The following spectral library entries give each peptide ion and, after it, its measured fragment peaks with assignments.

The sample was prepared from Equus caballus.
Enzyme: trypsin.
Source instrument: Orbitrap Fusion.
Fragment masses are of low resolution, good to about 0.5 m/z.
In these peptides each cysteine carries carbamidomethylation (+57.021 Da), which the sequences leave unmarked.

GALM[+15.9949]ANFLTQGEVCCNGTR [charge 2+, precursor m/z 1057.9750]
446.28   72
607.36   39 = y5
650.48   37
686.13   30
704.33   28 = b7-NH3
721.45   27 = b7
767.35   95 = y6
802.51   26
817.45   43 = b8-NH3
818.47   31
834.75   60
866.46   88 = y7
867.47   26 = y7+i
869.39   35
870.13   27
893.39   37
911.32   35
917.50   53 = b9-H2O
918.47   30
935.57   25 = b9
942.42   35
951.02   41
957.97   56
963.04   38
964.78   30
966.58   27
969.69   26
975.70   28
981.75   26
982.42   29
983.17   29
993.60   999 = y17^2
994.63   243
995.51   32 = y8
1005.16   47
1013.88   65
1014.59   38
1016.75   32
1024.89   76
1025.67   145
1030.80   36
1032.65   30
1036.48   39
1039.45   72
1040.62   83
1049.12   47 = p-H2O^2
1052.45   51 = y9
1084.70   34
1143.34   35
1176.17   79
1180.54   88 = y10
1181.58   37 = y10+i
1250.72   27
1257.09   112
1275.72   45
1281.56   120 = y11
1282.54   44 = y11+i
1306.73   43
1313.42   33
1330.60   101 = b13-H2O
1332.07   43
1348.92   60
1394.69   41 = y12
1541.84   30 = y13
Certainty: high

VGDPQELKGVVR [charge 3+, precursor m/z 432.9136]
157.13   51
197.14   19
221.18   46
249.10   28
272.12   88 = b3
320.93   18
334.83   46
336.32   52
341.80   27
342.72   20
369.34   20
380.94   28
396.39   20
400.37   81
405.14   32
411.73   46
412.63   55
413.78   38
415.26   42
416.41   20
417.55   31
418.58   23
420.61   51
421.54   48
423.46   105
424.29   89
425.40   33
426.38   216
427.06   255 = p-H2O^3
452.26   24
467.24   21
470.06   31
482.36   19
494.13   45
494.89   29
500.45   28
505.31   46
506.89   18
513.33   474 = y9^2
514.01   162
515.11   19
523.39   32
524.87   226
526.00   22
534.12   28
535.16   33
536.32   21
538.93   32
539.89   33
540.95   92
541.80   48
548.40   24
549.36   23
550.38   22
551.34   107
551.99   45
557.89   37
571.02   542 = y10^2
591.52   46
598.45   25
599.49   999 = y11^2
600.41   82
626.22   22 = b6
668.41   39
Certainty: high

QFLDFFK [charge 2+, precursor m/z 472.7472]
169.11   12
179.06   11
181.08   12
195.15   11
209.07   18
226.18   14
227.12   12
231.10   11
253.15   12
255.10   19
267.14   28
276.15   11
294.17   37 = y2
295.15   28
313.20   12
325.12   15
326.19   16
328.22   15
329.19   63
340.15   19
341.18   23
342.18   30
343.22   13
344.15   18
345.17   17
346.34   13
347.17   49
372.21   40 = b3-NH3
373.11   11 = b3-NH3+i
383.24   11
384.15   22
385.14   15
397.21   11
398.21   17
399.29   16
412.26   47
413.24   17
415.19   13
419.16   17
426.20   22
427.23   25
436.26   25
437.24   71
441.23   70 = y3
442.29   21 = y3+i
443.24   13
454.25   206
455.19   272
456.17   36
460.27   18
463.92   999 = p-H2O^2
466.25   17
487.23   39 = b4-NH3
556.26   84 = y4
557.31   21 = y4+i
600.91   26
606.23   12
634.24   23 = b5-NH3
669.36   30 = y5
Certainty: fairly high